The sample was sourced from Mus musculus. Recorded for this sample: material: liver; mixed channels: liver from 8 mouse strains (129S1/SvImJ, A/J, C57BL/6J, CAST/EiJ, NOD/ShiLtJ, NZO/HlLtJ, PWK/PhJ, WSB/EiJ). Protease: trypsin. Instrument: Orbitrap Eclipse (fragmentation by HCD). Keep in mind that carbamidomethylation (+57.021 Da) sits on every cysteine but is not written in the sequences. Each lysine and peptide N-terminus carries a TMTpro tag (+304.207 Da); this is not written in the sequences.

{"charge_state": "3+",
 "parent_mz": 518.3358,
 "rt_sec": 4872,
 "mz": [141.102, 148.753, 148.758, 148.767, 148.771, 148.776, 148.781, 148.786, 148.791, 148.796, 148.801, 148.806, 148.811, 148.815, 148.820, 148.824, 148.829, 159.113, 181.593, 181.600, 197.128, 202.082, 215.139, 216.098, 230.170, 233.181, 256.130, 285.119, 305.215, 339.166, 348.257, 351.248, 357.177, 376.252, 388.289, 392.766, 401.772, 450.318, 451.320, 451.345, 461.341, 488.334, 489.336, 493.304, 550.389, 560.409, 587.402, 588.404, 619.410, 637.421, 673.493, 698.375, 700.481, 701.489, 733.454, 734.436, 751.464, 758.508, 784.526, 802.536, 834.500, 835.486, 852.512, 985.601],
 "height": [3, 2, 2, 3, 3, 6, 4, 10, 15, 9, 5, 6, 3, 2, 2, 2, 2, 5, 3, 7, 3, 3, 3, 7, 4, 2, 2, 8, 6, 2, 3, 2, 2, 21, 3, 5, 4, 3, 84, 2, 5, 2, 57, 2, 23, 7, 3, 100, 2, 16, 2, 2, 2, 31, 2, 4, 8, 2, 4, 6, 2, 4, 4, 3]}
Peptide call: ALVITNSVK (high)
Calculated monoisotopic mass: 1551.9845 Da
Precursor error: +0.7 ppm
Intensity explained: 74%
Organism: Mus musculus
Neutral mass: 1551.986 Da
Peaks accounted for: 197.128: internal IT-H2O | 202.082: internal NS | 215.139: internal IT | 216.098: internal TN | 305.215: cleaved tag | 348.257: a1 | 376.252: b1 | 451.320: y1 | 461.341: a2 | 489.336: b2 | 550.389: y2 | 560.409: a3 | 588.404: b3 | 619.410: y3-H2O | 637.421: y3 | 673.493: a4 | 701.489: b4 | 733.454: y4-H2O | 734.436: y4-NH3 | 751.464: y4 | 784.526: b5-H2O | 802.536: b5 | 834.500: y5-H2O | 835.486: y5-NH3 | 852.512: y5 | 985.601: b7-H2O